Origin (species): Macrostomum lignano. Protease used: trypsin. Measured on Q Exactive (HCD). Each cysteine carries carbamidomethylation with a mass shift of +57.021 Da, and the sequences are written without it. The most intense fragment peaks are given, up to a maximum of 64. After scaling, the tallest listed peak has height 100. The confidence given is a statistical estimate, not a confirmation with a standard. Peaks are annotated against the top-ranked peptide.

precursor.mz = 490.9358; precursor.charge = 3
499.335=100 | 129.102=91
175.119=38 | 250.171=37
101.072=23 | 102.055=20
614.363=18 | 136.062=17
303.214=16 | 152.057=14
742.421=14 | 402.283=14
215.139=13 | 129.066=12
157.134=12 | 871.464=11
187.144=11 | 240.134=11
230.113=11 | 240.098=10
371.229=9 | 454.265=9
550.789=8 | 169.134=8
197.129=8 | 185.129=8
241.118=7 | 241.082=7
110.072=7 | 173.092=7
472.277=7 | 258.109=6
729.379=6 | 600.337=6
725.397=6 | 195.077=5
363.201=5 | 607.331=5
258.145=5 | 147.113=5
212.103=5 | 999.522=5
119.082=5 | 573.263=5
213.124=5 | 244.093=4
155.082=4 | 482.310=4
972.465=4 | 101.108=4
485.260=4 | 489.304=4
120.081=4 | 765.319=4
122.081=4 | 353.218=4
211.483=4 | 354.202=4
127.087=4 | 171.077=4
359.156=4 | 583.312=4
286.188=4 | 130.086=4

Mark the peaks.
175.119 y1; 303.214 y2; 402.283 y3; 499.335 y4; 250.171 y4(2+); 614.363 y5; 742.421 y6; 871.464 y7; 999.522 y8; 550.789 y9(2+); 607.331 y10(2+); 258.145 b2; 371.229 b3; 472.277 b4; 600.337 b5; 729.379 b6; 972.465 b8; 286.188 y2-NH3; 482.310 y4-NH3; 725.397 y6-NH3; 363.201 y6-NH3(2+); 240.134 b2-H2O; 241.118 b2-NH3; 353.218 b3-H2O; 354.202 b3-NH3; 454.265 b4-H2O; 583.312 b5-NH3; 101.108 a1; 485.260 precursor-NH3(3+); 169.134 internal PV-CO; 187.144 internal LT-CO; 197.129 internal PV; 212.103 internal TQ-H2O; 215.139 internal LT; 230.113 internal TQ; 240.098 internal QE-H2O; 244.093 internal QD; 258.109 internal QE; 359.156 internal TQE; 101.072 imm Q; 102.055 imm E

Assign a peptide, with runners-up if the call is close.
#1 KELTQEQDPVKR [99%]

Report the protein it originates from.
Uncharacterized protein (BOX15_Mlig017698g1, A0A267GMD2), residues 17 to 28.

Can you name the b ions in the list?
b2, b3, b4, b5, b6 and b8.